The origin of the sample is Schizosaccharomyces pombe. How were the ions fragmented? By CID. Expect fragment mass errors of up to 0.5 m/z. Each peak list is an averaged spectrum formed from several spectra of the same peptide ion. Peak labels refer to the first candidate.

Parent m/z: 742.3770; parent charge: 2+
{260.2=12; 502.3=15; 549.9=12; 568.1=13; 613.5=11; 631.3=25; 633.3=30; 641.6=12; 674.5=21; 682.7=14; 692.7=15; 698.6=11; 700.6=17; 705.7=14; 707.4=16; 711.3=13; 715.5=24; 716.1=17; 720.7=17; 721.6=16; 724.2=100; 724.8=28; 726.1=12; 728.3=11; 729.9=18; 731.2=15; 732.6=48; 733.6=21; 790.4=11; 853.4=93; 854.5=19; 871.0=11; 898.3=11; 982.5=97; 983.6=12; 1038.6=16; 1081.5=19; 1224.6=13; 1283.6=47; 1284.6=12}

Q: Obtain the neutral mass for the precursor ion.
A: Applying (m/z − 1.00728) × 2 yields 1482.739 Da.

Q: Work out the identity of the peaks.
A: 260.2 [y2 +LK], 853.4 [y6], 982.5 [y7 +E], 1081.5 [y8 +V], 1283.6 [y10 +SD], 502.3 [b5], 631.3 [b6 +E], 728.3 [b7 +P], 1224.6 [b10 +WFY], 633.3 [y10-H2O 2+], 854.5 [y6 isotope], 983.6 [y7 isotope], 1284.6 [y10 isotope]

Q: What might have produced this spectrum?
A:
1) VTSDVEPWFYLK | 0.99

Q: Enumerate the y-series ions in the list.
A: y2, y6, y7, y8 and y10.